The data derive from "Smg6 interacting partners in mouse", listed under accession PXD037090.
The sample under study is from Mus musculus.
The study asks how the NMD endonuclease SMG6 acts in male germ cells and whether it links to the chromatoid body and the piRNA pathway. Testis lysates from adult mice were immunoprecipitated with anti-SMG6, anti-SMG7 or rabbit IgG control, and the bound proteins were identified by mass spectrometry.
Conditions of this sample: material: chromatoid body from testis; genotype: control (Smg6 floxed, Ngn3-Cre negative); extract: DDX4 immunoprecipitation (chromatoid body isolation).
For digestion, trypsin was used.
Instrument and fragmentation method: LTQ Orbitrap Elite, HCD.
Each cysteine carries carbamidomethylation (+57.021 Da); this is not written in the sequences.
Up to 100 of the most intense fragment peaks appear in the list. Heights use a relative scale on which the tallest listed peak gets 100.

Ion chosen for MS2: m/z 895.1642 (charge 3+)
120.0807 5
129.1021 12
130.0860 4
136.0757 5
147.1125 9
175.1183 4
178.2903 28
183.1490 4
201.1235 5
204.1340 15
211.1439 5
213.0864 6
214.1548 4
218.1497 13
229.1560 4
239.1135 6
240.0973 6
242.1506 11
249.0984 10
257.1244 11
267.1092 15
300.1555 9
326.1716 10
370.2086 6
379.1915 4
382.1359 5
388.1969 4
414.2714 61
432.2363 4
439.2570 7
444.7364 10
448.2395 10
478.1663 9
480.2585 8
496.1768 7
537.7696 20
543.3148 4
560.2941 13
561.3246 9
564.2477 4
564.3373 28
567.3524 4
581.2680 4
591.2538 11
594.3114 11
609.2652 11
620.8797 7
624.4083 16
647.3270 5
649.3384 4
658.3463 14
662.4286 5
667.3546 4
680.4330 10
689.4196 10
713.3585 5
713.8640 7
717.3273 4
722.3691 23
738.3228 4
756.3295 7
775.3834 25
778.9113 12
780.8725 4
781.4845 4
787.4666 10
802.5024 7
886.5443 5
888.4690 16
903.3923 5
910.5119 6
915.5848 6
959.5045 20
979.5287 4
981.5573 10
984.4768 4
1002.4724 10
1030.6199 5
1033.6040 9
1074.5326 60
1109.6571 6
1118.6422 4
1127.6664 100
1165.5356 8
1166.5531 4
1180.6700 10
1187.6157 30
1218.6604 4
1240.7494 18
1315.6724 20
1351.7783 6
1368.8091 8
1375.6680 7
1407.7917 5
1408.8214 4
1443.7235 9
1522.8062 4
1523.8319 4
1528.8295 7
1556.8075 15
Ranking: {"RQFQSQLADLQQLPDILKITEAK": "99%"}
Modified residues: none | Calculated mass: 2682.4705 Da | Precursor mass error: +0.1 ppm | Intensity explained: 66% | Bond coverage: 19 of 22 | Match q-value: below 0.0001 | Protein: Outer dense fiber protein 2 (Odf2, A3KGV1) | Residues: 587-609 | Taxon: Mus musculus | Precursor neutral mass: 2682.471 Da | Order not fixed by the main ion series: R1-F3, T20-E21
Ions assigned: 147.11 y1 +K | 218.15 y2 +A | 448.24 y4 +TE | 561.32 y5 +I | 689.42 y6 +K | 802.50 y7 +L | 915.58 y8 +I | 1030.62 y9 +D | 1127.67 y10 +P | 564.34 y10++ | 1240.75 y11 +L | 620.88 y11++ | 1368.81 y12 +Q | 432.24 b3 +RQF | 560.29 b4 +Q | 647.33 b5 +S | 775.38 b6 +Q | 388.20 b6++ | 888.47 b7 +L | 444.74 b7++ | 959.50 b8 +A | 480.26 b8++ | 1074.53 b9 +D | 537.77 b9++ | 1187.62 b10 +L | 594.31 b10++ | 1315.67 b11 +Q | 658.35 b11++ | 1443.72 b12 +Q | 722.37 b12++ | 1556.81 b13 +L | 778.91 b13++ | 129.10 y1-H2O | 130.09 y1-NH3 | 201.12 y2-NH3 | 543.31 y5-H2O | 1109.66 y10-H2O | 1351.78 y12-NH3 | 379.19 b6-H2O++ | 649.34 b11-H2O++ | 713.36 b12-H2O++ | 713.86 b12-NH3++ | 1528.83 a13 | 183.15 internal-LP-CO | 211.14 internal-LP | 213.09 internal-PD | 214.15 internal-QL-CO | 242.15 internal-QL | 257.12 internal-QQ | 300.16 internal-LAD | 326.17 internal-LPD | 370.21 internal-LQQ | 439.26 internal-LPDI | 567.35 internal-PDILK | 680.43 internal-PDILKI | 120.08 immonium F